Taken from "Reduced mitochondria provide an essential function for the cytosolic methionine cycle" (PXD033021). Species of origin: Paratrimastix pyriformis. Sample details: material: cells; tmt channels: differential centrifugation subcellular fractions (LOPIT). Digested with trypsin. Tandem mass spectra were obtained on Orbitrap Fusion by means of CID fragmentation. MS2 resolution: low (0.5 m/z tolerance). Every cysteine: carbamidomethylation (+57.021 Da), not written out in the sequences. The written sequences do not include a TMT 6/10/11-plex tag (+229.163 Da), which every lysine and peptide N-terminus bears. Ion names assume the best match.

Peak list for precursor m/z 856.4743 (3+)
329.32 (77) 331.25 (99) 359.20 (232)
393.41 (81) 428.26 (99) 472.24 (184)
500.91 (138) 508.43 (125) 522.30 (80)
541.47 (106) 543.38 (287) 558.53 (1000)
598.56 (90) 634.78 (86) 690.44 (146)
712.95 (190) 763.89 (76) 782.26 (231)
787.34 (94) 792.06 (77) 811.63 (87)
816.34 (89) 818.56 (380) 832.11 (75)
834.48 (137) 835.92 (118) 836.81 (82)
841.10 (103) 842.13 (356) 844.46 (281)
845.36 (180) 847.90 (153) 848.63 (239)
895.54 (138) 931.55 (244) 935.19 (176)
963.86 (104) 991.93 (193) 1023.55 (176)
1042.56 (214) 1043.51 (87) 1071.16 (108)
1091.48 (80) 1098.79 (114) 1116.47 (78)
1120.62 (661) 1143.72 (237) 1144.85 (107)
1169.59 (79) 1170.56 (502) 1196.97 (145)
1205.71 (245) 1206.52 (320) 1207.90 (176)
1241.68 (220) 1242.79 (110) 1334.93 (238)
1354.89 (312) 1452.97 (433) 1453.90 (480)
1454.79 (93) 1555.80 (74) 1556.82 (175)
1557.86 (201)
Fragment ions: y9 (1042.56), y10 +T (1143.72), y13 +PLV (1452.97), y17^2+ (963.86), b1 +V (329.32), b2 +V (428.26), b3 +I (541.47), b6 +TSD (844.46), b7^2+ +R (500.91), b8^2+ +D (558.53), b11^2+ +PLV (712.95), b12^2+ +T (763.89), b13^2+ +G (792.06), b16^2+ +QTG (935.19), b17^2+ +L (991.93), b6 iso1 (845.36), y9 iso1 (1043.51), y10 iso1 (1144.85), y13 iso1 (1453.90)
Potential peptides:
1) VVITSDRDPLVTGQTGLFTYR | 0.99
Elemental formula: C112[13C]4H188N29[15N]O35
Error: +2.1 ppm
Intensity explained: 35%
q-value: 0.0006
Organism: Paratrimastix pyriformis
Measured neutral mass: 2566.401 Da
Order taken from the database: S5-D6, P9-V11, Q14-G16, F18-R21